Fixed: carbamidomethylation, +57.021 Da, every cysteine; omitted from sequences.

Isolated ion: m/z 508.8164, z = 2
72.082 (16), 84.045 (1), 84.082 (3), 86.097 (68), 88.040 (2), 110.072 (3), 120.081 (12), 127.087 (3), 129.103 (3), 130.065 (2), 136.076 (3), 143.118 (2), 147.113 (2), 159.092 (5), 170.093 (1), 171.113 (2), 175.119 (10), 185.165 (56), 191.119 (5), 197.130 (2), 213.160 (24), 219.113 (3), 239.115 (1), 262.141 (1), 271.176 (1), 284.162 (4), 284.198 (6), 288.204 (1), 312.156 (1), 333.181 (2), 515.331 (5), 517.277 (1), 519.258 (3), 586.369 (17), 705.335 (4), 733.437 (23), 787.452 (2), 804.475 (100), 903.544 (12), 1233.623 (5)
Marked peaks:
175.119	y1
288.204	y2
515.331	y4
586.369	y5
733.437	y6
804.475	y7
903.544	y8
213.160	b2
284.198	b3
271.176	y2-NH3
787.452	y7-NH3
185.165	a2
143.118	internal VA-CO
171.113	internal VA
191.119	internal AF-CO
219.113	internal AF
72.082	Imm-V
86.097	Imm-L/I
120.081	Imm-F
Proposed peptides:
1. IVAFANLIR (confidence 99%)
PTMs: none
Formula: C48H81N13O11
Calculated monoisotopic mass: 1015.6179 Da
Error: +0.4 ppm
Backbone bonds with an ion: 7 of 8
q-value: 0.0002
Observed mass: 1015.618 Da
Residues whose order the peaks leave open: N6-L7

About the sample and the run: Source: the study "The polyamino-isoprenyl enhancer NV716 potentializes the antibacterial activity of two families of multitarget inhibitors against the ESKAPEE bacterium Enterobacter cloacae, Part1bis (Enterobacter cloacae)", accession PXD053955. The sample is from Enterobacter cloacae. Sample details: strain: ATCC 23355; material: cell lysate; extract: streptavidin enrichment of click-labelled proteins. Digestion protease: trypsin. Data were collected on Q Exactive Plus. Note that fragments of known charge are reported as if singly charged.